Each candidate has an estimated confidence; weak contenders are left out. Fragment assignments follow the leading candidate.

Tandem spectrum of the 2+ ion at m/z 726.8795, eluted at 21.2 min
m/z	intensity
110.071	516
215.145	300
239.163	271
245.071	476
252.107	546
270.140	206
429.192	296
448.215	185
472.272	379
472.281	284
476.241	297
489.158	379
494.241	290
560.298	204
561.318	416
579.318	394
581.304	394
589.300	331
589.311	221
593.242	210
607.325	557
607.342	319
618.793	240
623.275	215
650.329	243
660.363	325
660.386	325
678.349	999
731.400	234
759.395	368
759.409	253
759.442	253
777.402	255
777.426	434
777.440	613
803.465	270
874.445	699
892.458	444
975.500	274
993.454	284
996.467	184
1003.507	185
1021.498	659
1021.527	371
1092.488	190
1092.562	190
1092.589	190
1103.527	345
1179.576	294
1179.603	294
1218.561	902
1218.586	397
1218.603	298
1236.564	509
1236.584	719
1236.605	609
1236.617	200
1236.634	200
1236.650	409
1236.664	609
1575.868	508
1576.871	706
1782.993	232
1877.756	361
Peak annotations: 494.241 b4+ | 607.325 b5+ +L | 678.349 b6+ +A | 777.426 b7+ +V | 892.458 b8+ +D | 1021.498 b9+ +E | 1092.562 b10+ +A | 1179.576 b11+ +S | 1236.584 b12+ +G | 618.793 b12++ | 476.241 b4-H2O+ | 589.311 b5-H2O+ | 660.363 b6-H2O+ | 759.409 b7-H2O+ | 874.445 b8-H2O+ | 1003.507 b9-H2O+ | 1218.586 b12-H2O+ | 215.145 a2+ | 110.071 imm. H
Best hit: ELNHLAVDEASGVV - near certain
Chemical formula: C62H101N17O23
Monoisotopic mass: 1451.7256 Da
Precursor error: +12.9 ppm
Explained intensity: 34%
Bond coverage: 9 of 13
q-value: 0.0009
Protein's organism: Homo sapiens
Precursor neutral mass: 1451.744 Da
Stretches of unproven order: E1-H4

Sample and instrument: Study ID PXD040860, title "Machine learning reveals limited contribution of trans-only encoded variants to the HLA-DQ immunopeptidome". The sample analysed here came from Homo sapiens. Sample conditions: run type: fraction series; strain: IHW09063; material: HLA-homozygous B lymphoblastoid cells; medium: RPMI with 15% fetal bovine serum and sodium pyruvate; extract: HLA-DQ-bound peptides (SPVL3 antibody affinity eluate); fraction: RP-HPLC fraction 20. Proteolytic digestion was not part of the sample preparation. Spectrometer: TripleTOF 5600.